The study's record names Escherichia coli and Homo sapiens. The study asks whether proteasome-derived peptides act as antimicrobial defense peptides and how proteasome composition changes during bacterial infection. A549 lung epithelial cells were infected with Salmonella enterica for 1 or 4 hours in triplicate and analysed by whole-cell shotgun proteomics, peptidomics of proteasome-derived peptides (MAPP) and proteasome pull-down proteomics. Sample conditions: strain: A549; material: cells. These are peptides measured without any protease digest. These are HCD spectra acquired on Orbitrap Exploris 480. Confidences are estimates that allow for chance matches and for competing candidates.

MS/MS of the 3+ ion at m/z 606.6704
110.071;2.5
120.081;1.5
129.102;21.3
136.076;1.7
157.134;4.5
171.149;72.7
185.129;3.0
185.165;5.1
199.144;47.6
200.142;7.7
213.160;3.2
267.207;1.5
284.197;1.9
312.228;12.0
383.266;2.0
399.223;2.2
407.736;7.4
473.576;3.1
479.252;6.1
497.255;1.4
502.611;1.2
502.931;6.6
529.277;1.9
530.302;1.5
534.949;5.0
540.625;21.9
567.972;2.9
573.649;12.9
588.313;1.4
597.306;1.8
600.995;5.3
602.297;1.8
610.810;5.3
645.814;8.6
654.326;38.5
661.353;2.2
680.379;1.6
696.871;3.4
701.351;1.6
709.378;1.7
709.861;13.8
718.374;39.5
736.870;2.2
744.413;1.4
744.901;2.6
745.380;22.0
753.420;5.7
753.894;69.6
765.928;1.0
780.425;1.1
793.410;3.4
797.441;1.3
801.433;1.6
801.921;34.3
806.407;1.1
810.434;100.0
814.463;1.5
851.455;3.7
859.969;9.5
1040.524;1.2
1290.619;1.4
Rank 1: VVLAKSYNEQRIRQN (confidence 99%)
Intensity explained: 87% | Bonds covered: 9 of 14 | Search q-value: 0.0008 | Neutral mass: 1816.989 Da
Peak labels: 136.076: immonium Y; 157.134: internal-LA-CO; 171.149: a_2; 185.129: internal-LA; 185.165: internal-VL-CO; 199.144: b_2; 213.160: internal-VL; 284.197: internal-VLA; 312.228: b_3; 383.266: b_4; 399.223: y_6-NH3(2+); 407.736: y_6(2+); 502.931: y_12(3+); 529.277: y_8(2+); 530.302: y_4; 540.625: y_13(3+); 573.649: y_14(3+); 600.995: prec-NH3(3+); 602.297: y_9-NH3(2+); 610.810: y_9(2+); 645.814: y_10-NH3(2+); 654.326: y_10(2+); 709.861: y_11-NH3(2+); 718.374: y_11(2+); 745.380: y_12-NH3(2+); 753.894: y_12(2+); 797.441: y_6-NH3; 801.433: y_13-H2O(2+); 801.921: y_13-NH3(2+); 810.434: y_13(2+); 814.463: y_6; 851.455: y_14-NH3(2+); 859.969: y_14(2+); 1040.524: y_8-NH3; 1290.619: y_10-NH3